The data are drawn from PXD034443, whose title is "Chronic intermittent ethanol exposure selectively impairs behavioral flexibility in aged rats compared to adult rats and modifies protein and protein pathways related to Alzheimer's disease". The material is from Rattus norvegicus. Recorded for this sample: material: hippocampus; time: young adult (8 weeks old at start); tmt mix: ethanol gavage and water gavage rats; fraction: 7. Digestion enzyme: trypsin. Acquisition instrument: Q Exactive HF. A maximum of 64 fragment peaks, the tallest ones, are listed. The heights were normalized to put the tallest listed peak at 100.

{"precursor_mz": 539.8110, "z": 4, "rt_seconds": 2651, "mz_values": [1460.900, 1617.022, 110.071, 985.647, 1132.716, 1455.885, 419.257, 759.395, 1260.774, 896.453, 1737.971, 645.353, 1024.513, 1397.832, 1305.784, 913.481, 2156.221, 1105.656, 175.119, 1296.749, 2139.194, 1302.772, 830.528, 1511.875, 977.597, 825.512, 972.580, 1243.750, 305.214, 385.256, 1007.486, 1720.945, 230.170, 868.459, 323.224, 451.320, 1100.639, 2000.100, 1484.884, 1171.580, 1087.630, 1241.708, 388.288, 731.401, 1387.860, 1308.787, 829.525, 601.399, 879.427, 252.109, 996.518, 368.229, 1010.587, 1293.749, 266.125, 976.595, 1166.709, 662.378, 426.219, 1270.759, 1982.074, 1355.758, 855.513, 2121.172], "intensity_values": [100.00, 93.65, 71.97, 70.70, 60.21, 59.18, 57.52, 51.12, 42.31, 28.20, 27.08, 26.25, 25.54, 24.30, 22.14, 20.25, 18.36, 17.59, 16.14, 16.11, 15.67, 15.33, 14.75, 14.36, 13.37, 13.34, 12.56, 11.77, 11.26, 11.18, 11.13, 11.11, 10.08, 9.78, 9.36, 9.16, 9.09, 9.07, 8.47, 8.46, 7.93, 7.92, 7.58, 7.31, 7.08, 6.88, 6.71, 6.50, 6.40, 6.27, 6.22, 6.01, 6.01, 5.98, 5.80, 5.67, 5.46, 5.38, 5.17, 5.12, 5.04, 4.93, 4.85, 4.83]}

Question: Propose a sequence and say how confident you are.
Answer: (tmtpro)-NPENHQFPAK(tmtpro)PLR
Match probability: 0.99

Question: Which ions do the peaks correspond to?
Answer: H immonium (110.071), y1+ (175.119), internal NH (252.109), internal HQ (266.125), whole tag (305.214), y3-NH3+ (368.229), y3+ (385.256), b1+ (419.257), internal PAK(tmtpro) (601.399), b3+ (645.353), a4+ (731.401), b4+ (759.395), a5+ (868.459), b5-NH3+ (879.427), b5+ (896.453), y6+ (985.647), a6+ (996.518), b6-NH3+ (1007.486), b6+ (1024.513), y7+ (1132.716), b7+ (1171.580), y8-NH3+ (1243.750), y8+ (1260.774), y9+ (1397.832), y10+ (1511.875), y12-NH3+ (1720.945), y12+ (1737.971), precursor+ (2156.221)

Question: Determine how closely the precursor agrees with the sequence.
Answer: theoretical_mz=539.8110; error=+0.1 ppm.

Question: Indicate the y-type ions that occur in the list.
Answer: y1, y3, y6, y7, y8, y9, y10 and y12.

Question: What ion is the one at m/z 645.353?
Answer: The peak at m/z 645.353 comes from b3+, that is, the first 3 residues (NPE), charge 1+.

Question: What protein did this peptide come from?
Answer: Palmitoyltransferase ZDHHC2 (Zdhhc2, Q9JKR5), residues 316 to 328.